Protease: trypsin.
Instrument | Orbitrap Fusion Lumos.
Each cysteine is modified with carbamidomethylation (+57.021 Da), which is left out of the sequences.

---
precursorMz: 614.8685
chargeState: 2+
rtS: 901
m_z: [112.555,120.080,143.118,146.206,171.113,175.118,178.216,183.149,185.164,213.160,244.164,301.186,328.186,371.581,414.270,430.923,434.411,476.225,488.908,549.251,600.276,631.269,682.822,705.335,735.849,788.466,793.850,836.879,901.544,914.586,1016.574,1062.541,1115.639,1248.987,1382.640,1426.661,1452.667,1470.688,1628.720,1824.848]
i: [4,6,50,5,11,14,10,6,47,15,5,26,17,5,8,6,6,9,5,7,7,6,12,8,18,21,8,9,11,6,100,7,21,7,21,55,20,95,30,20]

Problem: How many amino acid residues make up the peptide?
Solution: The peptide is 11 residues long.

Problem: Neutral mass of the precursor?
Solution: The expression (m/z − 1.00728) × 2 evaluates to 1227.722 Da.

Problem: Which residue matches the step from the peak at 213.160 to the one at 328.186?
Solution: The match is aspartate (D): gap 115.026, residue mass 115.027.

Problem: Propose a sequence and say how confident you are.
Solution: IVDLNFLIGPK
Confidence: almost certain

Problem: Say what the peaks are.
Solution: 120.080 is immonium F, 185.164 is a_2, 213.160 is b_2, 244.164 is y_2, 301.186 is y_3, 328.186 is b_3, 414.270 is y_4, 788.466 is y_7, 901.544 is y_8, 1016.574 is y_9, 1115.639 is y_10

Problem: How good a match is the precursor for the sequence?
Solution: Theoretical m/z 614.8686; mass error -0.2 ppm.